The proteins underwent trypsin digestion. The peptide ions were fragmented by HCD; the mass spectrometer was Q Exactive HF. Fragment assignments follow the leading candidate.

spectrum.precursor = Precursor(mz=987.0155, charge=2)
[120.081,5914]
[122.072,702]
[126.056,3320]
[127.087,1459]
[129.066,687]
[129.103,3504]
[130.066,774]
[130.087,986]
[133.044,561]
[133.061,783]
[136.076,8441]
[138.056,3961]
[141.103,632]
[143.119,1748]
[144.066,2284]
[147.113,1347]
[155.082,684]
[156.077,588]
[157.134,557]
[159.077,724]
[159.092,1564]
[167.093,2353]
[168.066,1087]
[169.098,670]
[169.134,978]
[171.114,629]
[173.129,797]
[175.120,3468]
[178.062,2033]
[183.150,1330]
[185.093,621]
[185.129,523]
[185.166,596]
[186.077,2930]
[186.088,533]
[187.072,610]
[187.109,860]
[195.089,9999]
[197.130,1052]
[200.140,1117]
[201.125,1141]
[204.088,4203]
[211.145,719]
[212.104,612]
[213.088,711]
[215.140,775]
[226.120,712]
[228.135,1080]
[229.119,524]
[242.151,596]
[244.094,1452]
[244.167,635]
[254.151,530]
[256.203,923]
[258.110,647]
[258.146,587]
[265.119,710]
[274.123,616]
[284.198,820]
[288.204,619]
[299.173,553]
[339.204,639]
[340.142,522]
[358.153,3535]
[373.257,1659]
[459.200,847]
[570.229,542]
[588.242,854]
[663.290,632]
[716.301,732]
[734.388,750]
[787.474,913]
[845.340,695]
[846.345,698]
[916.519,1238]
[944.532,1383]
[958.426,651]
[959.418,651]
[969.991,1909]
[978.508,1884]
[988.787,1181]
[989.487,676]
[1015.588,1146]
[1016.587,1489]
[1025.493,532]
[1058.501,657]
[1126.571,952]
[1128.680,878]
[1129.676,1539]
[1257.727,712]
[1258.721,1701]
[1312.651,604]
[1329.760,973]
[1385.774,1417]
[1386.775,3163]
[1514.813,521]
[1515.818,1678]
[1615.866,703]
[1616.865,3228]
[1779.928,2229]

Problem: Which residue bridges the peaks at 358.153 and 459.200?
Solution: The separation is 101.047, consistent with threonine (T) at residue mass 101.048.

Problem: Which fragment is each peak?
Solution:
* 136.08 = Y immonium
* 167.09 = a2+
* 175.12 = y1+
* 195.09 = b2+
* 258.11 = int(EGA)
* 340.14 = b3-H2O+
* 358.15 = b3+
* 373.26 = y3+
* 459.20 = b4+
* 570.23 = b5-H2O+
* 588.24 = b5+
* 716.30 = b7+
* 787.47 = y7+
* 845.34 = b8+
* 846.35 = b8+ iso1
* 916.52 = y8+
* 958.43 = b9+
* 978.51 = precursor-NH3++
* 1015.59 = y9+
* 1128.68 = y10+
* 1257.73 = y11+
* 1385.77 = y13+
* 1514.81 = y14+
* 1615.87 = y15+

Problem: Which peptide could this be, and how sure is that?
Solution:
  GHYTEGAELVESVLDVVR - 98%

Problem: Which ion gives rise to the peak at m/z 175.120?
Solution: The peak at m/z 175.120 is assigned to y1+, which represents the last residue (R), charge 1+.

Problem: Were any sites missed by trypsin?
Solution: It has none.

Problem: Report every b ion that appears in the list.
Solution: b2, b3, b4, b5, b7, b8 and b9.